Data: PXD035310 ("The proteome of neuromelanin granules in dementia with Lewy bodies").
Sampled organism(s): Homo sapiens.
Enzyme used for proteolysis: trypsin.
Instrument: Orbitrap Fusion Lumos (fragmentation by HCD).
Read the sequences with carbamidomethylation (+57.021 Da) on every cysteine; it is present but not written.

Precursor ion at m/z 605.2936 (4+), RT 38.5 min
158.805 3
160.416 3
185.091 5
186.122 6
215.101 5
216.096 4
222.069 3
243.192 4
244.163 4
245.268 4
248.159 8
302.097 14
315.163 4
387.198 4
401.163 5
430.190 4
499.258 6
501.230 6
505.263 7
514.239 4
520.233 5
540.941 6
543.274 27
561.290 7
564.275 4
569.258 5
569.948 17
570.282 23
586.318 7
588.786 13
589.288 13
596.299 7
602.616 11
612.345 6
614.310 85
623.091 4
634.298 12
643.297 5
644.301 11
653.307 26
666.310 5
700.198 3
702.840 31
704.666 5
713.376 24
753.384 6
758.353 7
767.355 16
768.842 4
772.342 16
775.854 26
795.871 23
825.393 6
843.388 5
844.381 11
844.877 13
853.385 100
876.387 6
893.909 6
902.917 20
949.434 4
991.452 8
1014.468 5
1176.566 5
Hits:
1. VDGTGALDVSPHATGHQQEEELK [moderate]
2. VDGTGALVDSPHATGHQQEEELK [very low]
Assigned peaks (top candidate): {"215.101": "b(2)", "216.096": "int GTG", "315.163": "y(5)-H2O^2", "430.190": "b(5)", "501.230": "b(6)", "586.318": "a(7)", "596.299": "b(7)-H2O", "614.310": "b(7)", "634.298": "b(19)^3", "758.353": "b(16)^2", "795.871": "y(14)^2", "893.909": "y(16)-H2O^2", "902.917": "y(16)^2", "1014.468": "y(19)-H2O^2"}